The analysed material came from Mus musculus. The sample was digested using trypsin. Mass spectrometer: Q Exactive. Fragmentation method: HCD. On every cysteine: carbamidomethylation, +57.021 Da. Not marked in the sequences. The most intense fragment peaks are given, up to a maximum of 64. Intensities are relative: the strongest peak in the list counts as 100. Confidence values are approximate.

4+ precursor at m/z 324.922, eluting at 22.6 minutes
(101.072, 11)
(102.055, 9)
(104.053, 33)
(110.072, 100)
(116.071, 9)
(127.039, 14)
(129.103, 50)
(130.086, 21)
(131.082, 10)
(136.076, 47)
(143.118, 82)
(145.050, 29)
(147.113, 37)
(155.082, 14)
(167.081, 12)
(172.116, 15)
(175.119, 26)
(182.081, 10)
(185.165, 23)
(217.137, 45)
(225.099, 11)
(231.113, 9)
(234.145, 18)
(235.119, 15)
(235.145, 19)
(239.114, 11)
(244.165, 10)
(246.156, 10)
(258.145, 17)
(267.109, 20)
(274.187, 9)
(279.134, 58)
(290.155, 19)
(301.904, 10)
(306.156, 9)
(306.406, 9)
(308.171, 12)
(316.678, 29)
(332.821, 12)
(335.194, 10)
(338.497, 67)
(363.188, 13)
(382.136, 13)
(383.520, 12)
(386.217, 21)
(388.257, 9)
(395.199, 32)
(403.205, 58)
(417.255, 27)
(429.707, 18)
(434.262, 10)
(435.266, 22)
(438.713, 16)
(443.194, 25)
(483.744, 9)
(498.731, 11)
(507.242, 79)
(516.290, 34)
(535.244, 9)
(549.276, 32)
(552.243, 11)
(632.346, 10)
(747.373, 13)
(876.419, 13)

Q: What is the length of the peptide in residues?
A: Residue count: 11.

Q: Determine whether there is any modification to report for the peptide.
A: No, nothing to report.

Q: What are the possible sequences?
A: LGIHEDSQNRK
ID confidence: 99%

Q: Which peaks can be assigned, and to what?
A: 101.072 (immonium Q), 102.055 (immonium E), 110.072 (immonium H), 129.103 (y_1-H2O), 130.086 (y_1-NH3), 143.118 (a_2), 147.113 (y_1), 308.171 (int GIH), 316.678 (y_5²⁺), 338.497 (y_8³⁺), 382.136 (int HED), 395.199 (y_10³⁺), 417.255 (y_3), 429.707 (y_7-H2O²⁺), 438.713 (y_7²⁺), 498.731 (y_8-NH3²⁺), 507.242 (y_8²⁺), 632.346 (y_5), 747.373 (y_6), 876.419 (y_7)

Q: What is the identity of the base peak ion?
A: The peak at m/z 110.072 comes from immonium H, that is, the immonium ion of histidine.

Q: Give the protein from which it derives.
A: Heat shock protein HSP 90-alpha (Hsp90aa1, P07901), residues 448 to 458.

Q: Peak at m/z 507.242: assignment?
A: The ion y_8²⁺ gives the peak at m/z 507.242; it corresponds to the last 8 residues (HEDSQNRK), charge 2+.

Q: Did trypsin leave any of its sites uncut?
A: 1, after R10.